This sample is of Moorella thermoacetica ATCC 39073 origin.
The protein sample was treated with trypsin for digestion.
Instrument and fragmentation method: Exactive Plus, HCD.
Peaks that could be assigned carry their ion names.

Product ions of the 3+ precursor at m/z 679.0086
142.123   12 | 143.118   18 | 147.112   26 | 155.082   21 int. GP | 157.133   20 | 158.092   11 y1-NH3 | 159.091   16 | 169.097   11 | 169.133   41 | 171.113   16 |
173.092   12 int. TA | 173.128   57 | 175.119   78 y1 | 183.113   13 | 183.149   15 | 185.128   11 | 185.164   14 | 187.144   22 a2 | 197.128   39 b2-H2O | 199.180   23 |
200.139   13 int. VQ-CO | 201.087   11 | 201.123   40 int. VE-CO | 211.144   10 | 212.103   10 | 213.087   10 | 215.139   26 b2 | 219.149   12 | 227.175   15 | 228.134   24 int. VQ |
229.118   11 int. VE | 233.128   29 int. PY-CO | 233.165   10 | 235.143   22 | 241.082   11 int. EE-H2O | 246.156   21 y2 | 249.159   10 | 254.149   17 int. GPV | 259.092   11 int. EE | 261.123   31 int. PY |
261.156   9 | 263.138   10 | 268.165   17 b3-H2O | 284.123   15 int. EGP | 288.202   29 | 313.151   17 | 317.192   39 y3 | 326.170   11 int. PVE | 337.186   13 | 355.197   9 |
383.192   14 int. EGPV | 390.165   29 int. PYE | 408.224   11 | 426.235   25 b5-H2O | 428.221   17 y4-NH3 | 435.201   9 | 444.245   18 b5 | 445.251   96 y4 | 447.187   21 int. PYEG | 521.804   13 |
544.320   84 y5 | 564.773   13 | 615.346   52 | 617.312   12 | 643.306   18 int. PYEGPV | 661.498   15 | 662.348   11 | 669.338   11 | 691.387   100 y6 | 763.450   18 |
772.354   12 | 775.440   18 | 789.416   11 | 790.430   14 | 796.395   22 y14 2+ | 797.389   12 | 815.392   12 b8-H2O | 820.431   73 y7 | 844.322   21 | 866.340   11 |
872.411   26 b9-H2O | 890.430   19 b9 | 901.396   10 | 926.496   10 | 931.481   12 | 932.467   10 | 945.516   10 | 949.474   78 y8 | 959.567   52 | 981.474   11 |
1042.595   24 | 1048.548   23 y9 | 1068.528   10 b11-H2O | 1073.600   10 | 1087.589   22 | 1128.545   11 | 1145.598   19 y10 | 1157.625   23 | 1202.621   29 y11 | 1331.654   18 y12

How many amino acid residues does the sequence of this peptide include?
It has 19 residues.

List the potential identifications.
LTAGTPYEGPVEEFVQAAR (0.99)

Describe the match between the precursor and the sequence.
We calculate m/z 679.0092, so the error is -0.9 ppm.

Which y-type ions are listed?
y1, y2, y3, y4, y5, y6, y7, y8, y9, y10, y11, y12 and y14.

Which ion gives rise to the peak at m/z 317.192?
m/z 317.192 = y3; the last 3 residues (AAR), charge 1+.

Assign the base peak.
m/z 691.387 is assigned as y6, that is, the last 6 residues (FVQAAR), charge 1+.